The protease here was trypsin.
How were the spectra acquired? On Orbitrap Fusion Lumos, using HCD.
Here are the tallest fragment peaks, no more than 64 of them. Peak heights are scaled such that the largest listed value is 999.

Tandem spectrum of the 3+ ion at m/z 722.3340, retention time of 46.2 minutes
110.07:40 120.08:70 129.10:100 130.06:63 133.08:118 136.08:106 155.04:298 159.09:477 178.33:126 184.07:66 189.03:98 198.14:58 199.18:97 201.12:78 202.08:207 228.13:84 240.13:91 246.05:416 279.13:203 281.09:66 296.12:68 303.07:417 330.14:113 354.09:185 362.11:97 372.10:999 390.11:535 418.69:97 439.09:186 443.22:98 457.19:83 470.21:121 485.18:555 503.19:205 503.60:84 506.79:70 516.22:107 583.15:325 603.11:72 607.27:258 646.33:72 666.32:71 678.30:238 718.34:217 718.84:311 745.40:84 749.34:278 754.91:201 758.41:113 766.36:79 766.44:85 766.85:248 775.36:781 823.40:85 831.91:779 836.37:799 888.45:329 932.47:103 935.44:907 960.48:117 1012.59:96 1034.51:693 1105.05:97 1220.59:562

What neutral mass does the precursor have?
That works out to 2163.980 Da: (m/z − 1.00728) × 3.

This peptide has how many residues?
Residue count: 19.

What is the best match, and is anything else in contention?
C(+57.02)GGSLINDQWVVSAAHC(+57.02)YK 0.99

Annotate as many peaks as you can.
110.07: immonium H; 129.10: y1-H2O; 136.08: immonium Y; 159.09: immonium W; 184.07: int. GGS-H2O; 202.08: int. GGS; 362.11: b4; 418.69: y7^2; 457.19: b5-H2O; 470.21: y3; 607.27: y4; 666.32: y11-NH3^2; 678.30: y5; 749.34: y6; 836.37: y7; 935.44: y8; 1034.51: y9; 1220.59: y10